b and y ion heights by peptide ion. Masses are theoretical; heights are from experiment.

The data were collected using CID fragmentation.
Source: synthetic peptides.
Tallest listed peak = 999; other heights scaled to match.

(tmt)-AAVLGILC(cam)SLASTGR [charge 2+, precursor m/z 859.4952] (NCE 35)
1134.594 <999> [y11] 471.313 <679> [b3] 1247.678 <679> [y12] 372.244 <549> [b2] 641.418 <509> [b5]
754.502 <500> [b6] 964.488 <490> [y9] 584.397 <460> [b4] 1417.783 <280> [y14] 301.207 <260> [b1]
1346.746 <250> [y13] 1077.572 <200> [y10] 867.586 <160> [b7] 691.373 <120> [y7] 1027.617 <120> [b8]
1298.770 <100> [b11] 491.257 <80> [y5] 1114.649 <70> [b9] 604.341 <60> [y6] 1227.733 <60> [b10]
420.220 <50> [y4] 1385.802 <40> [b12] 1543.872 <30> [b14] 333.188 <20> [y3] 1486.850 <10> [b13]

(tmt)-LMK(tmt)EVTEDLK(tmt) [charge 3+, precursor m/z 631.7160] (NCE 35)
702.894 <999> [b8(2+)] 489.360 <749> [y2] 480.801 <539> [b4(2+)] 530.335 <380> [b5(2+)] 775.947 <320> [y9(2+)]
834.477 <300> [y5] 580.859 <200> [b6(2+)] 604.387 <160> [y3] 376.276 <140> [y1] 759.436 <140> [b9(2+)]
645.381 <120> [b7(2+)] 733.429 <120> [y4] 933.545 <110> [y6] 416.280 <90> [b3(2+)] 467.276 <90> [y6(2+)]
710.427 <90> [y8(2+)] 343.254 <80> [b1] 474.295 <50> [b2] 1062.588 <50> [y7] 1404.781 <30> [b8]
831.553 <20> [b3] 960.595 <20> [b4] 1059.664 <20> [b5]

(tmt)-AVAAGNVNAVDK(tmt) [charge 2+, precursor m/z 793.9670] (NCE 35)
1211.658 <999> [b11] 376.276 <839> [y1] 1045.584 <599> [y8] 1187.658 <579> [y10] 471.313 <490> [b3]
1116.621 <450> [y9] 400.276 <430> [b2] 713.414 <400> [b6] 542.350 <360> [b4] 775.451 <350> [y5]
301.207 <280> [b1] 812.483 <280> [b7] 1096.631 <270> [b10] 491.303 <250> [y2] 997.563 <250> [b9]
1286.727 <250> [y11] 874.520 <200> [y6] 926.526 <200> [b8] 590.371 <180> [y3] 661.408 <180> [y4]
599.371 <170> [b5] 988.562 <160> [y7] 643.867 <20> [y11(2+)]

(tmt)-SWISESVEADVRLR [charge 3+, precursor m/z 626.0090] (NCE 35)
272.190 <999> [y4(2+)] 794.912 <270> [b12(2+)] 1333.647 <250> [b10] 858.479 <230> [y7] 616.366 <210> [b3]
522.793 <190> [y9(2+)] 832.440 <190> [b5] 851.454 <180> [b13(2+)] 543.373 <160> [y4] 365.222 <150> [y6(2+)]
919.472 <140> [b6] 780.412 <120> [y13(2+)] 703.398 <100> [b4] 729.437 <100> [y6] 503.282 <90> [b2]
1147.583 <80> [b8] 288.203 <70> [y2] 687.373 <70> [y12(2+)] 444.304 <60> [y3] 658.399 <60> [y5]
429.743 <50> [y7(2+)] 1018.541 <50> [b7] 317.202 <40> [b1] 479.277 <40> [y8(2+)] 587.315 <40> [y10(2+)]
329.703 <20> [y5(2+)] 1044.580 <20> [y9] 222.656 <10> [y3(2+)] 957.548 <10> [y8] 1218.620 <10> [b9]

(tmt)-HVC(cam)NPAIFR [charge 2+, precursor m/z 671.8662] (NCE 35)
976.503 <999> [y8] 877.435 <779> [y7] 367.229 <699> [b1] 419.216 <649> [b5(2+)] 454.734 <589> [b6(2+)]
740.371 <470> [b4] 603.361 <440> [y5] 466.298 <390> [b2] 1021.545 <380> [b7] 626.328 <360> [b3]
370.689 <320> [b4(2+)] 908.461 <300> [b6] 1168.614 <250> [b8] 717.404 <240> [y6] 322.187 <100> [y2]
435.271 <60> [y3] 511.276 <60> [b7(2+)] 584.810 <40> [b8(2+)] 837.424 <30> [b5] 439.221 <20> [y7(2+)]
506.309 <20> [y4] 488.755 <10> [y8(2+)]

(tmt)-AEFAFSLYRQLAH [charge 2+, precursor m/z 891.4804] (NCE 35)
813.946 <999> [b12(2+)] 778.427 <450> [b11(2+)] 1626.884 <210> [b12] 882.456 <200> [b6] 795.424 <160> [b5]
430.250 <150> [b2] 648.355 <150> [b4] 721.885 <150> [b10(2+)] 987.537 <140> [y8] 1352.711 <140> [y11]
1134.605 <130> [y9] 657.856 <120> [b9(2+)] 1205.643 <110> [y10] 577.318 <100> [b3] 787.421 <90> [y6]
995.540 <80> [b7] 1158.603 <70> [b8] 1481.754 <60> [y12] 1555.847 <50> [b11] 301.207 <40> [b1]
624.358 <40> [y5] 1314.704 <40> [b9] 900.505 <30> [y7] 450.756 <20> [y7(2+)] 1442.763 <20> [b10]